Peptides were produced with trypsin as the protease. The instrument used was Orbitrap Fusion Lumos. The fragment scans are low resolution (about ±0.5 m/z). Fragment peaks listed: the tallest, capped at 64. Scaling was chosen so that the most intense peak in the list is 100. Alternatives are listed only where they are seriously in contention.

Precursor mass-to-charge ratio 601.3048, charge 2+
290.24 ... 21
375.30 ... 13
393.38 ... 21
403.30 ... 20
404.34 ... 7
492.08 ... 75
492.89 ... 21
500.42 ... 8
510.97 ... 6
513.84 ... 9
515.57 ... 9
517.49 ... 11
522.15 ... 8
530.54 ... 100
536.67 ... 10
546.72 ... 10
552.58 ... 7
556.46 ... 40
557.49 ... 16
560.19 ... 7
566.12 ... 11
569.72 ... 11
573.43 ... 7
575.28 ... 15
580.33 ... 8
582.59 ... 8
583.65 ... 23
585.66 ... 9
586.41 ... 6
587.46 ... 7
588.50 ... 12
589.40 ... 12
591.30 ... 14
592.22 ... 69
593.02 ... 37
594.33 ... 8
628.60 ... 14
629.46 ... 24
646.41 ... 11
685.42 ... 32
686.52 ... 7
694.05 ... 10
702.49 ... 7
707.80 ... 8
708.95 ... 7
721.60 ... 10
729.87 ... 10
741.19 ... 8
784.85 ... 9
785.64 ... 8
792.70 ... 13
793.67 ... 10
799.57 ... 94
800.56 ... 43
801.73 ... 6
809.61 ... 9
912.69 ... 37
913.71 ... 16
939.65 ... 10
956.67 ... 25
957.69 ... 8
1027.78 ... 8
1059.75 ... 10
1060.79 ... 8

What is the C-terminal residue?
Arginine, symbol R.

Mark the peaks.
393.38 is y(3) +FAR; 556.46 is y(4) +Y; 685.42 is y(5) +E; 799.57 is y(6) +N; 912.69 is y(7) +L; 1059.75 is y(8) +F; 530.54 is y(8)²⁺; 566.12 is y(9)²⁺ +A; 290.24 is b(3) +AAF; 403.30 is b(4) +L; 517.49 is b(5) +N; 646.41 is b(6) +E; 809.61 is b(7) +Y; 956.67 is b(8) +F; 1027.78 is b(9) +A; 500.42 is b(5)-NH3; 628.60 is b(6)-H2O; 629.46 is b(6)-NH3; 939.65 is b(8)-NH3; 375.30 is a(4) or y(3)-H2O; 592.22 is p-H2O²⁺; 404.34 is b(4) M+1; 557.49 is y(4) M+1; 686.52 is y(5) M+1; 800.56 is y(6) M+1; 913.71 is y(7) M+1; 957.69 is b(8) M+1; 1060.79 is y(8) M+1

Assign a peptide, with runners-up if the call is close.
AAFLNEYFAR
How sure: very high

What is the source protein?
glutamate--tRNA ligase (SELMODRAFT_121308, D8SNX9), residues 244 to 253 (not unique: other genes encoding it, 1).